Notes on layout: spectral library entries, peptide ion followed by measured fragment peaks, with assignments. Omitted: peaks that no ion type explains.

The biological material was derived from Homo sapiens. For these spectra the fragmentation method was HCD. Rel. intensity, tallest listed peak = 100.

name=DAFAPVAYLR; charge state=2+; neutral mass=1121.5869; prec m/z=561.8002
MZ	Rel. Int.	label
86.0971	49	L/I immonium
120.0811	100	F immonium
136.0760	3	Y immonium
159.0765	15	a2+
169.1336	7	internal-PV-CO
175.1190	12	y1+
187.0713	21	b2+
191.1184	6	internal-AF-CO
197.1285	7	internal-PV
219.1139	6	internal-AF
268.1660	6	internal-APV
334.1400	36	b3+
359.7162	22	y6++
405.1737	3	b4+
522.3015	13	y4+
621.3725	9	y5+
701.4007	6	y6-NH3+
718.4246	90	y6+
789.4604	23	y7+
936.5249	8	y8+
P(correct): 99%